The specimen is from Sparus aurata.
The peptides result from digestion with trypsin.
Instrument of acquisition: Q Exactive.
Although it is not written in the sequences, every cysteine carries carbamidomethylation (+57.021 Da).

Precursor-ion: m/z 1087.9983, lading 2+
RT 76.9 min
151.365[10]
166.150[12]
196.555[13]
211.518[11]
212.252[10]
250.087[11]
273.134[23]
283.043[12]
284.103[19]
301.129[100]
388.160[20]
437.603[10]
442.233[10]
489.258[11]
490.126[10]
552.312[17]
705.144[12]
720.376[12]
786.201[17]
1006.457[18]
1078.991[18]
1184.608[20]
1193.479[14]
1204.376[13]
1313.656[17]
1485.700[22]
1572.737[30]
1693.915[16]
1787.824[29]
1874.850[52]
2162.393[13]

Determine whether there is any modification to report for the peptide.
No, nothing to report.

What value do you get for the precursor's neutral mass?
Take the m/z, subtract 1.00728, multiply what remains by 2, and you get 2173.982 Da.

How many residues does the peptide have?
The peptide is 19 residues long.

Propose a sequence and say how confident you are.
  YHSSQSGDETTSLTEYLTR | secure

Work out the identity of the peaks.
- a2, 273.134
- b2, 301.129
- b3, 388.160
- y4, 552.312
- y18++, 1006.457
- precursor-H2O++, 1078.991
- y10, 1184.608
- b11, 1193.479
- y11, 1313.656
- y13, 1485.700
- y14, 1572.737
- y16, 1787.824
- y17, 1874.850

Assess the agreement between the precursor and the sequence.
m/z (calc) = 1087.9955; error = +2.6 ppm.